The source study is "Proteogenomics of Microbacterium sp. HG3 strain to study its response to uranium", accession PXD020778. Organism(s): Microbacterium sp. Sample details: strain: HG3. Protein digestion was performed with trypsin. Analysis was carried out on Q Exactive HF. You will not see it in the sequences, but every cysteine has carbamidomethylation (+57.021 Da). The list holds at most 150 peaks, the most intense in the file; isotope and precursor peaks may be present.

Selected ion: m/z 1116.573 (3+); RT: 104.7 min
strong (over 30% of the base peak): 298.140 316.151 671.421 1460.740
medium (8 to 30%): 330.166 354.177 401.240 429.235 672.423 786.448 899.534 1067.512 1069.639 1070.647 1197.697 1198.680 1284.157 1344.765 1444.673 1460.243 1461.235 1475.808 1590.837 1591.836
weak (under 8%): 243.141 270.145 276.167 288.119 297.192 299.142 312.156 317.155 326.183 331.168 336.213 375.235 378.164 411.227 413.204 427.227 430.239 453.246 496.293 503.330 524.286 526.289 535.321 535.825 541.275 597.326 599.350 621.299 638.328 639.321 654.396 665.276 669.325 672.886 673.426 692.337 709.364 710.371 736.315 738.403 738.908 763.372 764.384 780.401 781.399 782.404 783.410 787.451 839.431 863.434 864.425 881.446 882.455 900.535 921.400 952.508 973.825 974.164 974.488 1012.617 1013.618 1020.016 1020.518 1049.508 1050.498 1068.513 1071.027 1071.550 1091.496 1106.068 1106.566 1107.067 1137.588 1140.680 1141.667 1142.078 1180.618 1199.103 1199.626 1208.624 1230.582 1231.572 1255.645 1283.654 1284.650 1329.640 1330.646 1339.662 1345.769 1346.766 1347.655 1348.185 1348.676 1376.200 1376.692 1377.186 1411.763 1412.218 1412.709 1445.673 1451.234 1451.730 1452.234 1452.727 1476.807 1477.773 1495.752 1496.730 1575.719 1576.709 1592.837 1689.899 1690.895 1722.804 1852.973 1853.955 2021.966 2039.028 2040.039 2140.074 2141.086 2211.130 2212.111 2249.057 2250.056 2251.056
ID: VSELPAGQGLNAATGEYVDMFGAGIIDPAKVTR
Assignment confidence: very strong, 99%
Modifications: none | Explained intensity: 77% | Backbone bonds with an ion: 25 of 32 | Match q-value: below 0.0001 | Precursor neutral mass: 3346.697 Da
Peak assignments:
  276.17 y2
  375.24 y3
  503.33 y4
  671.42 y6
  336.21 y6 2+
  786.45 y7
  899.53 y8
  1012.62 y9
  1069.64 y10
  535.32 y10 2+
  1140.68 y11
  1197.70 y12
  599.35 y12 2+
  1344.77 y13
  672.89 y13 2+
  1475.81 y14
  738.40 y14 2+
  1590.84 y15
  1689.90 y16
  1852.97 y17
  2039.03 y19
  1020.02 y19 2+
  2140.07 y20
  2211.13 y21
  1106.07 y21 2+
  1283.65 y25 2+
  1376.20 y27 2+
  1460.24 y29 2+
  316.15 b3
  429.24 b4
  526.29 b5
  597.33 b6
  782.40 b8
  839.43 b9
  952.51 b10
  1137.59 b12
  1208.62 b13
  1495.75 b16
  654.40 y6-NH3
  1451.23 y29-H2O 2+
  1451.73 y29-NH3 2+
  298.14 b3-H2O
  411.23 b4-H2O
  401.24 a4
  288.12 TGE internal
  297.19 PAK internal
  312.16 SEL-H2O internal
  330.17 SEL internal
  354.18 PAGQ internal
  378.16 YVD internal
  524.29 PAGQGL internal
  299.14 b3-H2O isotope
  317.16 b3 isotope
  331.17 SEL internal isotope
  430.24 b4 isotope
  535.83 y10 2+ isotope
  672.42 y6 isotope
  673.43 y6 2nd isotope
  738.91 y14 2+ isotope
  783.41 b8 isotope
  787.45 y7 isotope
  900.54 y8 isotope
  1013.62 y9 isotope
  1020.52 y19 2+ isotope
  1070.65 y10 isotope
  1106.57 y21 2+ isotope
  1107.07 y21 2+ 2nd isotope
  1284.16 y25 2+ isotope
  1284.65 y25 2+ 2nd isotope
  1345.77 y13 isotope
  1346.77 y13 2nd isotope
  1376.69 y27 2+ isotope
  1377.19 y27 2+ 2nd isotope
  1452.23 y29-NH3 2+ isotope
  1452.73 y29-NH3 2+ 2nd isotope
  1460.74 y29 2+ isotope
  1461.24 y29 2+ 2nd isotope
  1476.81 y14 isotope
  1591.84 y15 isotope
  1592.84 y15 2nd isotope
  1690.90 y16 isotope
  2040.04 y19 isotope
  2141.09 y20 isotope